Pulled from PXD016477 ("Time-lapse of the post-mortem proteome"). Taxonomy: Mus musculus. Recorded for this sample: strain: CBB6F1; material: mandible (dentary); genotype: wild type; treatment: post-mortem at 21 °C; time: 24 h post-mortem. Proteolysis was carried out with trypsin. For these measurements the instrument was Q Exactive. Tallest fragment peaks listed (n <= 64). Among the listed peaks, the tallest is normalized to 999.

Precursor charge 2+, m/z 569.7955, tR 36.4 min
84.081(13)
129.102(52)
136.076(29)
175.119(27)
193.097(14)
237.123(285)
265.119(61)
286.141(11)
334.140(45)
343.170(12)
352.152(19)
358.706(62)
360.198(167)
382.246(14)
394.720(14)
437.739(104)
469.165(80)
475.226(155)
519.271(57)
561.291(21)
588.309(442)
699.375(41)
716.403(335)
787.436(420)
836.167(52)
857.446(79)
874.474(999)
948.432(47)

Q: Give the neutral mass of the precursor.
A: Multiplying (m/z − 1.00728) by 2 gives a neutral mass of 1137.576 Da.

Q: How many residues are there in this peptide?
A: The peptide is 10 residues long.

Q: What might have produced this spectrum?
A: TYSAKLDNAR
Confidence in the match: 99%

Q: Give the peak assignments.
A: y(1)+ 175.12, y(3)+ 360.20, y(4)+ 475.23, y(5)+ 588.31, y(6)+ 716.40, y(6)++ 358.71, y(7)+ 787.44, y(8)+ 874.47, y(8)++ 437.74, y(9)++ 519.27, b(2)+ 265.12, b(3)+ 352.15, y(3)-NH3+ 343.17, y(5)-NH3++ 286.14, y(6)-NH3+ 699.38, y(8)-NH3+ 857.45, b(3)-H2O+ 334.14, a(2)+ 237.12, Imm-K-NH3 84.08, Imm-Y 136.08